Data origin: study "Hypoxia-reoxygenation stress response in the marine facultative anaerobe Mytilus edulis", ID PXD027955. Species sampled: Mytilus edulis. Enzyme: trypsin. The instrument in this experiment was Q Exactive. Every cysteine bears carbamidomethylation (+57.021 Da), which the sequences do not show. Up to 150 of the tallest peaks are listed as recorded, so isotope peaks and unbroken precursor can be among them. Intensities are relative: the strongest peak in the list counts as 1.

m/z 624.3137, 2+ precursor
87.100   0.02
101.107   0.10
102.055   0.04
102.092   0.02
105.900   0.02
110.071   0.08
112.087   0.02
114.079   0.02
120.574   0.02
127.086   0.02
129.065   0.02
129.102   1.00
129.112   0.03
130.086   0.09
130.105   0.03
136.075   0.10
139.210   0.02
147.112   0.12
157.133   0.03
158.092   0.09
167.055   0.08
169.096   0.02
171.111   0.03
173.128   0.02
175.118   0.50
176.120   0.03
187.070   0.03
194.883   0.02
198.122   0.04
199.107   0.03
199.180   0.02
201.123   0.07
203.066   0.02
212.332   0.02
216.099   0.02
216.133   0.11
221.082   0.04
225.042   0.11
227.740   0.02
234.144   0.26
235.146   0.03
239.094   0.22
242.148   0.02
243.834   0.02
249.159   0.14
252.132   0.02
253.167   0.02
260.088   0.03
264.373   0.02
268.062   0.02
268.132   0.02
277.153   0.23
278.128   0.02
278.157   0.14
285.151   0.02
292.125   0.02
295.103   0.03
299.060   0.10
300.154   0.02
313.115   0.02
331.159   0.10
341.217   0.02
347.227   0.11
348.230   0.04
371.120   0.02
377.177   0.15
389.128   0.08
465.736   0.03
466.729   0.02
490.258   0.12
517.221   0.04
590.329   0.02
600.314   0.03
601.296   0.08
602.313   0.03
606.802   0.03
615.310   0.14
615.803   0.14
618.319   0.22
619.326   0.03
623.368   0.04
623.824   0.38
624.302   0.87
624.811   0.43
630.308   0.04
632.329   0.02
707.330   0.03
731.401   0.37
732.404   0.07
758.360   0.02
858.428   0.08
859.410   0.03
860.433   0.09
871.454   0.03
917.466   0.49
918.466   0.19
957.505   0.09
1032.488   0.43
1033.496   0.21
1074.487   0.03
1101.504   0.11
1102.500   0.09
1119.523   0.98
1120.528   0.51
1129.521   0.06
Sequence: KSDGEIQISDR, 0.99
Mods: none; Calculated mass: 1246.6153 Da; Explained intensity: 51%; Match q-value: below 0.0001; Precursor neutral mass: 1246.613 Da; Stretches of unproven order: S9-D10
Fragment matches: y_1 +R 175.118 | y_3 +SD 377.177 | y_4 +I 490.258 | y_5 +Q 618.319 | y_6 +I 731.401 | y_7 +E 860.433 | y_8 +G 917.466 | y_9 +D 1032.488 | y_10 +S 1119.523 | b_2 +KS 216.133 | b_3 +D 331.159 | b_5 +GE 517.221 | b_6 +I 630.308 | b_7 +Q 758.360 | b_8 +I 871.454 | y_1-NH3 158.092 | y_5-H2O 600.314 | y_5-NH3 601.296 | y_10-H2O 1101.504 | b_2-H2O 198.122 | b_2-NH3 199.107 | a_1 101.107 | a_6 602.313 | p-H2O++ 615.310 | p-NH3++ 615.803 | IS-CO internal 173.128 | GE internal 187.070 | IS internal 201.123 | SD internal 203.066 | IQ internal 242.148 | SDG internal 260.088 | GEI internal 300.154 | SDGE internal 389.128 | imm E 102.055 | imm R-NH3 112.087 | imm R 129.112 | y_1 iso1 176.120 | y_5 iso1 619.326 | y_6 iso1 732.404 | y_8 iso1 918.466 | y_9 iso1 1033.496 | y_10-H2O iso1 1102.500 | y_10 iso1 1120.528